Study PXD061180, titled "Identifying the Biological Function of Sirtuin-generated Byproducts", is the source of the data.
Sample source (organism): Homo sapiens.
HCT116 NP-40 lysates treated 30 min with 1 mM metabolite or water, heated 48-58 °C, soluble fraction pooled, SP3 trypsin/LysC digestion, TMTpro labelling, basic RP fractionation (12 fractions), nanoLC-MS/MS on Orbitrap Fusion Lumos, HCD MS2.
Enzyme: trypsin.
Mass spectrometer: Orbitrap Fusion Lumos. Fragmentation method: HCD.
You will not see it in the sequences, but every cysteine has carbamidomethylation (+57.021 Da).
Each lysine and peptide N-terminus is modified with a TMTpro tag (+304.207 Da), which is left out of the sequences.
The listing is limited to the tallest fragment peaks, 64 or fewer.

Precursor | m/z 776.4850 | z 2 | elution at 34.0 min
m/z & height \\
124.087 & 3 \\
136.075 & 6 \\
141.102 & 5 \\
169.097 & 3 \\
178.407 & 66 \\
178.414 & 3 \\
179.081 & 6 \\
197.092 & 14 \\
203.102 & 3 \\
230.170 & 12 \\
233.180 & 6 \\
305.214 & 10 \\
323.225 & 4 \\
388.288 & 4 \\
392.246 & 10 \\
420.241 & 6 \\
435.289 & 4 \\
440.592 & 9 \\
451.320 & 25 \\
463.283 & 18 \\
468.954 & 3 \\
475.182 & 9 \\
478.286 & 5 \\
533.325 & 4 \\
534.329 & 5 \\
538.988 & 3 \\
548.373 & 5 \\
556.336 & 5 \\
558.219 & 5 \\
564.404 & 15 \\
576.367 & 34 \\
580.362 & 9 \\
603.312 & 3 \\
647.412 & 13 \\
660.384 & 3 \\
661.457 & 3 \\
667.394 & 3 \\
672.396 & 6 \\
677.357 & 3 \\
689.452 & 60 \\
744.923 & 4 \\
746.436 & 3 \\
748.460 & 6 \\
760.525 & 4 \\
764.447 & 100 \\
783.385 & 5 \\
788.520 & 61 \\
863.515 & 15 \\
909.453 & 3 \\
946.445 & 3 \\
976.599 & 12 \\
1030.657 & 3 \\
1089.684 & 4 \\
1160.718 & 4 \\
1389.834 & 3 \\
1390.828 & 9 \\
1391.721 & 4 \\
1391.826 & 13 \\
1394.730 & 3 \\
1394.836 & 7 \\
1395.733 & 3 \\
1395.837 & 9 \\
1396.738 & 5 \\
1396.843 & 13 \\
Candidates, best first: {"SAILVPSEK": 0.99}
Modified residues: only the fixed ones
Formula: C58[13C]14H124N12[15N]4O20
Calculated mass: 1550.9529 Da
Precursor mass error: +1.6 ppm
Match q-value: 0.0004
Source protein: Microtubule-associated protein 2 (MAP2, P11137)
Location: 1634-1642
Precursor neutral mass: 1550.955 Da
Residues whose order the peaks leave open: none
Identified fragments:
764.447: y4
788.520: b5
689.452: b4
576.367: b3
451.320: y1
463.283: b2
863.515: y5
976.599: y6
305.214: whole tag
392.246: b1
580.362: y2
548.373: a3
760.525: a5
1089.684: y7
1160.718: y8
435.289: a2
667.394: y3
661.457: a4
746.436: y4-H2O